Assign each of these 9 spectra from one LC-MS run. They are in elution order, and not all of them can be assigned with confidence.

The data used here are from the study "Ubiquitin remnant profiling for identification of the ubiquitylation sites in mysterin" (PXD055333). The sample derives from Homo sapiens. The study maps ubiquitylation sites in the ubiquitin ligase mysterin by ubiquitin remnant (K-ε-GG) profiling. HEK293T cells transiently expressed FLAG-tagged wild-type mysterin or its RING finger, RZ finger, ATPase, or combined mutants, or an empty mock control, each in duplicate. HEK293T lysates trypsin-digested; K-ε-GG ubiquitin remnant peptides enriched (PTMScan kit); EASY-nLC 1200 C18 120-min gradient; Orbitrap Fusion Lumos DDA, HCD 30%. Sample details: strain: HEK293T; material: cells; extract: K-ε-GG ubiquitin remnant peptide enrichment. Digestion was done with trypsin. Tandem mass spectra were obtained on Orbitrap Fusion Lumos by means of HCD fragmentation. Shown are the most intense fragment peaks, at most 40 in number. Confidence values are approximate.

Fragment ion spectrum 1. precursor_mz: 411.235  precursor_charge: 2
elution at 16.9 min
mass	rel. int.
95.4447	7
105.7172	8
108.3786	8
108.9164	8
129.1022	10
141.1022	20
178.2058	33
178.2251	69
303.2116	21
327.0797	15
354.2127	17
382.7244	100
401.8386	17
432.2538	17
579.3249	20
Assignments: no ion series assigned
Best match: no confident match

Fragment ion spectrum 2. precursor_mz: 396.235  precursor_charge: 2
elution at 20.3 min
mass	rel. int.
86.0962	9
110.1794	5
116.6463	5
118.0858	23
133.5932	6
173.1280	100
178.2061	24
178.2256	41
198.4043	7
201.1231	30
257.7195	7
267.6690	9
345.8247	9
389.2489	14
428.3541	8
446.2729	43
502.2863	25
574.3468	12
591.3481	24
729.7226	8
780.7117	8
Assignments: no ion series assigned
Best match: none found

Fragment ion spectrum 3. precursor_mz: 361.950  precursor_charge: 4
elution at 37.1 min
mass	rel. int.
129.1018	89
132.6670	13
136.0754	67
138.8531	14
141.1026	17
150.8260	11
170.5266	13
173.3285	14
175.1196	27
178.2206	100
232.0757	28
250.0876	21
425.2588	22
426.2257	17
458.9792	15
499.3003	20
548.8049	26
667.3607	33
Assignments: no ion series assigned
Best match: none found

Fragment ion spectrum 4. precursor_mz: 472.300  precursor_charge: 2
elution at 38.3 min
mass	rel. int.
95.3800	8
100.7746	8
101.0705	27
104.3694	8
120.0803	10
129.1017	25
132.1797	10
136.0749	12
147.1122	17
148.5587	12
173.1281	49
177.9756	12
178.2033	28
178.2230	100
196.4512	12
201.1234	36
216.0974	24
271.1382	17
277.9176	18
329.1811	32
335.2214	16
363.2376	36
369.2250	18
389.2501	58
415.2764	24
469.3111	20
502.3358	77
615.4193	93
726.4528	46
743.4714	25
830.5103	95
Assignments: y6 (830.51) | y4 (615.42) | y3 (502.34) | y2 (389.25) | a2 (173.13) | y5-NH3 (726.45) | b2 (201.12) | b3 (329.18) | imm. Q (101.07) | y1-H2O (129.10) | y5 (743.47) | int(SQ) (216.10) | int(LLK[GG]) (469.31) | y1 (147.11)
Best match: LSQLLK[GG]K
Reliability: more likely than not
Next best: LSQILK[GG]K (less likely)
The sequence fits with Ile and with Leu.

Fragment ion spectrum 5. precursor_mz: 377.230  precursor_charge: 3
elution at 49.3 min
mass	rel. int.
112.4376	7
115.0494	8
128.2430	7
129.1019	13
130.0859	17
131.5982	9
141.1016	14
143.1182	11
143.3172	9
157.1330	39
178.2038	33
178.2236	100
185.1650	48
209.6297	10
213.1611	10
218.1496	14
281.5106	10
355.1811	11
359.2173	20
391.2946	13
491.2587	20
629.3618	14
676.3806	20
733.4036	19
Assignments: a2 (185.17) | y4 (491.26) | y5 (733.40) | y1-NH3 (130.09) | y2 (218.15) | y1-H2O (129.10) | b2 (213.16)
Best match: LVAIK[GG]C[Carbamidomethyl]IAK
Reliability: highly likely
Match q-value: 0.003

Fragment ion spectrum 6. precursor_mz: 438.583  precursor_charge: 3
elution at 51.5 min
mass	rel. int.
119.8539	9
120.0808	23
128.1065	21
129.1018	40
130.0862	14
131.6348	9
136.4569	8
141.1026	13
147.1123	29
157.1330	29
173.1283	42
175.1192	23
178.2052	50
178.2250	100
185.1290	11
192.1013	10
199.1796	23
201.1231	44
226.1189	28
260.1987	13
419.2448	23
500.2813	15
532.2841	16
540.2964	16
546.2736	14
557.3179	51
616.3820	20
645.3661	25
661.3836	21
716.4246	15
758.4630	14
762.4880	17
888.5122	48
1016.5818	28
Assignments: y8++ (557.32) | y6 (888.51) | b2 (201.12) | a2 (173.13) | y7 (1016.58) | y1 (175.12) | y3 (419.24) | y4 (661.38) | y7-NH3++ (500.28)
Best match: VTPQNLK[GG]MLR
Reliability: highly likely
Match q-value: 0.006

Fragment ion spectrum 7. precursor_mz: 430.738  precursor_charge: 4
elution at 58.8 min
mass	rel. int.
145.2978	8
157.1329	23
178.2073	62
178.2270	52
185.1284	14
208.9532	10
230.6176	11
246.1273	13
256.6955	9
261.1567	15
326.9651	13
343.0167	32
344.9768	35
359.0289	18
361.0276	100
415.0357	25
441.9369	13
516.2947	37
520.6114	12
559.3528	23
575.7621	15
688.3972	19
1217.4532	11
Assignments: no ion series assigned
Best match: no reliable match

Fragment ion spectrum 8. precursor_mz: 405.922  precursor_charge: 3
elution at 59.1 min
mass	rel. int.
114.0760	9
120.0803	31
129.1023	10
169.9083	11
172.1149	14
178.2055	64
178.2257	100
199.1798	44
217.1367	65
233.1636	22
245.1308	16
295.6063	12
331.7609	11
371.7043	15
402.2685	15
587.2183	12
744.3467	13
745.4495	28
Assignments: a2 (217.14) | y6 (745.45) | b2 (245.13) | y4 (402.27) | y1-H2O (129.10)
Best match: MILITK[GG]AAIK
Reliability: more likely than not

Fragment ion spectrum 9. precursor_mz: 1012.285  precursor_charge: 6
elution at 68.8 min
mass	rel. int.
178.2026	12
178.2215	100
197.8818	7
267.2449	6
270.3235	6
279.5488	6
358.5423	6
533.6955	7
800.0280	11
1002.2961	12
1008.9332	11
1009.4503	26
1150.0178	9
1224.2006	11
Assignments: no ion series assigned
Best match: not identified